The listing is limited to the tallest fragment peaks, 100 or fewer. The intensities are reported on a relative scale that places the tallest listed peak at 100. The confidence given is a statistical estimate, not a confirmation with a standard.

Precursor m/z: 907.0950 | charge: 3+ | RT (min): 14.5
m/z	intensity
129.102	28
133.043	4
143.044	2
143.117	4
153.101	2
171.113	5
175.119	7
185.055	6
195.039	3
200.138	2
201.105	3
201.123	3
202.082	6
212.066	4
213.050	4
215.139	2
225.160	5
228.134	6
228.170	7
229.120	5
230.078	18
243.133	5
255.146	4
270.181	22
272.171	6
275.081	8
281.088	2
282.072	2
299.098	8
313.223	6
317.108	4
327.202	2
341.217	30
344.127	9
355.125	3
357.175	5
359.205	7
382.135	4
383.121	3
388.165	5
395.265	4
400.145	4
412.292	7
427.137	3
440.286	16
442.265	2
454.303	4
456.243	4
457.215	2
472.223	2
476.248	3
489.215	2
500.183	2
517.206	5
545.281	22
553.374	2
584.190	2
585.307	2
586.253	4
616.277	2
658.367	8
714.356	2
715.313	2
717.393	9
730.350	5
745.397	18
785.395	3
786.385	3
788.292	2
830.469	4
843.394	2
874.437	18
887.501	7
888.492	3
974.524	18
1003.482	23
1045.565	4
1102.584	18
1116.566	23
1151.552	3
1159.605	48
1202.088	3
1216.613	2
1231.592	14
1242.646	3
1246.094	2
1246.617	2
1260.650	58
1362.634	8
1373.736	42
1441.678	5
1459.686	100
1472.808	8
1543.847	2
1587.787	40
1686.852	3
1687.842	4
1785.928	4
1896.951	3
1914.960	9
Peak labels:
  175.12 y(1)
  272.17 y(2)
  359.21 y(3)
  545.28 y(4)
  658.37 y(5)
  745.40 y(6)
  874.44 y(7)
  1003.48 y(8)
  1116.57 y(9)
  1231.59 y(10)
  1362.63 y(11)
  1459.69 y(12)
  730.35 y(12)++
  1587.79 y(13)
  1686.85 y(14)
  1785.93 y(15)
  1914.96 y(16)
  1151.55 y(19)++
  1202.09 y(20)++
  230.08 b(2)
  317.11 b(3)
  255.15 y(2)-NH3
  1441.68 y(12)-H2O
  785.40 y(13)-H2O++
  1896.95 y(16)-H2O
  212.07 b(2)-H2O
  213.05 b(2)-NH3
  299.10 b(3)-H2O
  400.15 b(4)-H2O
  788.29 b(7)-NH3
  202.08 a(2)
  200.14 NI-CO internal
  201.12 SI internal
  215.14 IE-CO internal
  228.13 NI internal
  228.17 VK internal
  229.12 EV internal
  243.13 IE internal
  275.08 C(+57.02)N internal
  344.13 PMD internal
  357.18 NIE internal
  388.17 C(+57.02)NI internal
  456.24 NIEV internal
  457.22 PMDI internal
  472.22 KPMD internal
  489.22 TC(+57.02)NI internal
  517.21 C(+57.02)NIE internal
  586.25 PMDIE internal
  133.04 imm. C(cam)
  1687.84 y(14) 13C
Best match: DNSTC(+57.02)NIEVVKPMDIEESIWSPR
Probability correct: 0.99
Not ruled out: none found
Formula: C115H183N31O41S2
Monoisotopic mass: 2718.2629 Da
Observed mass: 2718.263 Da
Order taken from the database: D1-N2, C5-I7

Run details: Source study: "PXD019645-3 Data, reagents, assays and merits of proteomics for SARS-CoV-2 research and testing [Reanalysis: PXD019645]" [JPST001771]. Sample conditions: material: cells. Proteins were digested with trypsin. The mass spectrometer used for acquisition was Orbitrap Fusion Lumos.